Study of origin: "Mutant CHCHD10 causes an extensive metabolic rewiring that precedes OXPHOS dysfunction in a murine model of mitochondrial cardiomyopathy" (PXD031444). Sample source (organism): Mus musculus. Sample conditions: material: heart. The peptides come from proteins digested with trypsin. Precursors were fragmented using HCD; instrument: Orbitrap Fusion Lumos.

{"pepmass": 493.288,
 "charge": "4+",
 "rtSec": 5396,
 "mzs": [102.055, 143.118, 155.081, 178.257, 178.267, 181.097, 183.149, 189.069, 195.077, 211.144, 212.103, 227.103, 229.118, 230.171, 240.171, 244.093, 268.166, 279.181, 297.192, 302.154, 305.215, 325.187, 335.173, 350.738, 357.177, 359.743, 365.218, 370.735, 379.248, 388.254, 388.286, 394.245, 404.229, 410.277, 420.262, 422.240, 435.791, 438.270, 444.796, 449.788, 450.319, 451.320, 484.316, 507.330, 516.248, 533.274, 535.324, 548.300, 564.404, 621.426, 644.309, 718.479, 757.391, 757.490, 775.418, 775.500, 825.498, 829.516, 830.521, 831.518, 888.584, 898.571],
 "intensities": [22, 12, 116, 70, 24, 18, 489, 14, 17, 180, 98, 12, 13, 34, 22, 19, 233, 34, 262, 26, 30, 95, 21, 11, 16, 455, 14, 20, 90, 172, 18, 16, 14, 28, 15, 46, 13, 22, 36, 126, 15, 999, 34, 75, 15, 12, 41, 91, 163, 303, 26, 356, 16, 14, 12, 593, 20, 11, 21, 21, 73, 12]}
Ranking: {"MGLVDQLVEPLGPGIK(+304.21)": 0.99}
Mods: a TMTpro tag on K16; Chemical formula: C83[13C]7H153N19[15N]2O25S; Protein match: Trifunctional enzyme subunit alpha, mitochondrial (Hadha, Q8BMS1)
Peak annotations: imm E at 102.055, GP internal at 155.081, PL-28 internal at 183.149, b2 at 189.069, PL internal at 211.144, GPG internal at 212.103, EP internal at 227.103, VE internal at 229.118, DQ internal at 244.093, PLG internal at 268.166, b3 at 302.154, tag ion at 305.215, LGPG internal at 325.187, DQL internal at 357.177, y4^2 at 359.743, PLGP internal at 365.218, y5^2 at 388.254, PLGPG internal at 422.240, y6^2 at 444.796, y1 at 451.320, b5 at 516.248, PLGPGI internal at 535.324, y2 at 564.404, y3 at 621.426, b6 at 644.309, y4 at 718.479, b7 at 757.391, y5 at 775.500, y6 at 888.584